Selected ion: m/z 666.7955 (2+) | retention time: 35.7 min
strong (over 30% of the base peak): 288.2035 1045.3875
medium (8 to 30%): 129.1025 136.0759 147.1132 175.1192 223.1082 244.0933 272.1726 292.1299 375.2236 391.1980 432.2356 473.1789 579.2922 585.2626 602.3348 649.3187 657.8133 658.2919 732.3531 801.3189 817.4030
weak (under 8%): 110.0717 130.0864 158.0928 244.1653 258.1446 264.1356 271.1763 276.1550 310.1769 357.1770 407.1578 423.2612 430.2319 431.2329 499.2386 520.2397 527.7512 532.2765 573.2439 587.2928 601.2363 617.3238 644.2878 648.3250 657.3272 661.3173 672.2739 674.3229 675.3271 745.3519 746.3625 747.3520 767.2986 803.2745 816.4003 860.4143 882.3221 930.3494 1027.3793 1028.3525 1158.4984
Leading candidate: YDH[Carbamidomethyl]QAEEDLR
Probability: 65%
Not ruled out: YD[Carbamidomethyl]HQAEEDLR 5%
Precursor neutral mass: 1331.576 Da
Ion assignments, assuming the first:
288.2035 y2
1045.3875 b8
175.1192 y1
585.2626 y9 2+
136.0759 imm(Y)
473.1789 b3
801.3189 b6
732.3531 y6
527.7512 y8 2+
672.2739 b5
110.0717 imm(H)
860.4143 y7
601.2363 b4
1028.3525 b8-NH3
661.3173 y5
573.2439 a4
158.0928 y1-NH3
532.2765 y4
271.1763 y2-NH3
1027.3793 b8-H2O
644.2878 y5-NH3

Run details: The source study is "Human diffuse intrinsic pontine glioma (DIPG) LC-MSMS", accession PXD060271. Sample from Homo sapiens. Digestion of the proteins employed trypsin. Spectra were recorded on Q Exactive HF using HCD fragmentation.